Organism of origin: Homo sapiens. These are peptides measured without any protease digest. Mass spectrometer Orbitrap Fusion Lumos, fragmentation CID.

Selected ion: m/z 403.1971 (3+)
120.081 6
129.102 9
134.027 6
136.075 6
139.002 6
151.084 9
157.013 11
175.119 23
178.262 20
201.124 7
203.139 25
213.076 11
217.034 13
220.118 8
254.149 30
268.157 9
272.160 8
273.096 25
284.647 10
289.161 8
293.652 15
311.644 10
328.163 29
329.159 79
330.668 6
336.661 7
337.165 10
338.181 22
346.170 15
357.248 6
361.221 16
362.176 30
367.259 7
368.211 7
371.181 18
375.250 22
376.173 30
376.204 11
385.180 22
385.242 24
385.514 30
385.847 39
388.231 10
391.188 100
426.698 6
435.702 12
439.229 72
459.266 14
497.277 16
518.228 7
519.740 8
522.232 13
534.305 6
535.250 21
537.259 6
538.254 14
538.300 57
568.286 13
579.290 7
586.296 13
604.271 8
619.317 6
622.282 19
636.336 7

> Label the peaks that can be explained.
[(175.12, "y1"), (338.18, "y2"), (439.23, "y3"), (220.12, "y3^2"), (586.30, "y4"), (293.65, "y4^2"), (337.17, "y5^2"), (535.25, "b4"), (622.28, "b5"), (311.64, "b5^2"), (385.18, "b6^2"), (435.70, "b7^2"), (568.29, "y4-18"), (284.65, "y4-18^2"), (328.16, "y5-18^2"), (120.08, "b2-18^2"), (518.23, "b4-17"), (604.27, "b5-18"), (376.17, "b6-18^2"), (426.70, "b7-18^2"), (136.08, "imm Y")]

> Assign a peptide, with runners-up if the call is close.
#1 KQYDSFTYR - secure, 99%

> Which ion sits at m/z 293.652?
What appears at m/z 293.652 is y4^2, namely the last 4 residues (FTYR), charge 2+.